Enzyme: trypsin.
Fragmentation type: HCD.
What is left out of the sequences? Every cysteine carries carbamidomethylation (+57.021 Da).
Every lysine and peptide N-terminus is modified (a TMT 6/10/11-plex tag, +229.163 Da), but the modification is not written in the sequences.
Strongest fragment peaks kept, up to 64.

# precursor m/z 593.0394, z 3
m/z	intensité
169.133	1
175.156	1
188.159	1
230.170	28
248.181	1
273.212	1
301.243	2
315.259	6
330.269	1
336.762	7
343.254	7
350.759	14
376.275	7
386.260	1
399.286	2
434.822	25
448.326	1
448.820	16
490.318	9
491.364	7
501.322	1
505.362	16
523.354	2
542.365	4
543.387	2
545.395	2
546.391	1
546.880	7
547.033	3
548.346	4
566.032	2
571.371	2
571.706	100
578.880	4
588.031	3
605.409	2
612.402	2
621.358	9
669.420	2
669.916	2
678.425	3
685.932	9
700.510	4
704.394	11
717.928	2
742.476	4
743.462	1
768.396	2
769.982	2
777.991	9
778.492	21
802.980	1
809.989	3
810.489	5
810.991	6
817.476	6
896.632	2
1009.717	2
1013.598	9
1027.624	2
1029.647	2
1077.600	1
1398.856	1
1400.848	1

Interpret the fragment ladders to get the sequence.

Precursor m/z 593.0394 at 3+ works out to 1776.096 Da neutral mass.

In the y series, reading runs from the C-terminus and begins at water plus a proton (19.018):
y1 376.275: +357.257 = K(+229.16)
y2 490.318: +114.043 = N
y3 621.358: +131.040 = M
y4 768.396: +147.038 = M(+15.99)
y ion 1077.600: +309.204 = a gap, left open
From the end of the y ladder to the whole peptide (MH+): 699.50 = perhaps K(+229.16) + L/I, after taking off the terminal +229.16 (order unknown)

Starting from a proton (1.007), the b series reads from the N-terminus:
b1 343.254: +342.247 = L/I with the terminal +229.16
b2 700.510: +357.256 = K(+229.16)
b4 896.632: +196.122 = perhaps P + V (order unknown)
b5 1009.717: +113.085 = L/I

Combined: LK<196.122>LM[Oxidation]MNK. These steps give only the mass of each gap. L stands for leucine or isoleucine, which have the same mass.

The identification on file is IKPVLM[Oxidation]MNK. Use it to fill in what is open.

Gap 196.122 -> PV (196.121)
The peptide's calculated mass is 1776.097 Da.

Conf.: 99%
Annotated peaks:
| m/z | ion |
|---|---|
| 230.17 | intact tag |
| 315.26 | a1 |
| 343.25 | b1 |
| 350.76 | b2(2+) |
| 376.28 | y1 |
| 399.29 | b3(2+) |
| 448.82 | b4(2+) |
| 490.32 | y2 |
| 505.36 | b5(2+) |
| 571.71 | precursor-CH4SO(3+) |
| 578.88 | b6(2+) |
| 621.36 | y3 |
| 685.93 | y8-CH4SO(2+) |
| 700.51 | b2 |
| 704.39 | y4-CH4SO |
| 717.93 | y8(2+) |
| 768.40 | y4 |
| 817.48 | y5-CH4SO |
| 896.63 | b4 |
| 1009.72 | b5 |
| 1013.60 | y7-CH4SO |
| 1077.60 | y7 |